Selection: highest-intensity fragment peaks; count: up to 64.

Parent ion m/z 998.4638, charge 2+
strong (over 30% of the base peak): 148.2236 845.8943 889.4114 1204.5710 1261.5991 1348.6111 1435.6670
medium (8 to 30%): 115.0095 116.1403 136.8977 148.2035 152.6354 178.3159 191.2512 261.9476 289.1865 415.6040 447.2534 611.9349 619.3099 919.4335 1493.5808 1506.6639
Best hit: FASPSASSGPSTTAQGDSAAAK
Estimated confidence: 90%
Formula: C82H130N24O34 | Monoisotopic mass: 1994.9181 Da | Bonds covered: 10 of 21 | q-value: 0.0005 | Organism: Rhodotorula toruloides | Observed mass: 1994.913 Da | Residues the ladder does not order: F1-S3, P4-A6, S11-T12, T13-Q15, G16-D17, S18-A19, A20-K22
Peak labels: 289.1865 (y3) | 447.2534 (y5) | 619.3099 (y7) | 919.4335 (y10) | 1204.5710 (y13) | 1261.5991 (y14) | 1348.6111 (y15) | 1435.6670 (y16) | 845.8943 (y19^2) | 889.4114 (b10)

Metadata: The study covers Yarrowia lipolytica and Rhodotorula toruloides. The sample: strain: IFO0880; material: cells; method: label-free data-dependent acquisition, Orbitrap Fusion Lumos. Enzymatic digestion was performed using trypsin. The fragmentation method was HCD.